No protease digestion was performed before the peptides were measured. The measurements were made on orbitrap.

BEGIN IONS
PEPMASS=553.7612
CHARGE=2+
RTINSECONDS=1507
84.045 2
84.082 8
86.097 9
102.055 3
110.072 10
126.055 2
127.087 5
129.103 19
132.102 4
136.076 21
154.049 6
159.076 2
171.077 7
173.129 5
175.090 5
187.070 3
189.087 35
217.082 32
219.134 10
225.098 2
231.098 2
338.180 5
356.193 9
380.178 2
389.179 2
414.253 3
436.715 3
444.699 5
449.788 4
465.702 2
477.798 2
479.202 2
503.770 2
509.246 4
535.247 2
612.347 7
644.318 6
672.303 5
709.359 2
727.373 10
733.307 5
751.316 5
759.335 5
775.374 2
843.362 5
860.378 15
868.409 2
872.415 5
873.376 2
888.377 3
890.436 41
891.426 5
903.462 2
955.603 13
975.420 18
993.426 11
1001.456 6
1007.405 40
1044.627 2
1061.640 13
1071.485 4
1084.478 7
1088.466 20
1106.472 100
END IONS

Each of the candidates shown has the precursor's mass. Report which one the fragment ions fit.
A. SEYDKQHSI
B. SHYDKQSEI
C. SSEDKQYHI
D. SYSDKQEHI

It is A, SEYDKQHSI.

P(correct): 0.99
Explained peaks: 132.102 y1 | 219.134 y2 | 356.193 y3 | 612.347 y5 | 727.373 y6 | 890.436 y7 | 217.082 b2 | 751.316 b6 | 888.377 b7 | 444.699 b7(2+) | 975.420 b8 | 338.180 y3-H2O | 709.359 y6-H2O | 872.415 y7-H2O | 436.715 y7-H2O(2+) | 1001.456 y8-H2O | 733.307 b6-H2O | 479.202 b8-H2O(2+) | 189.087 a2 | 225.098 int HS | 509.246 int DKQH | 535.247 int YDKQ | 84.045 imm(E-H2O) | 84.082 imm(K-NH3) | 86.097 imm(L/I) | 102.055 imm(E) | 110.072 imm(H) | 136.076 imm(Y)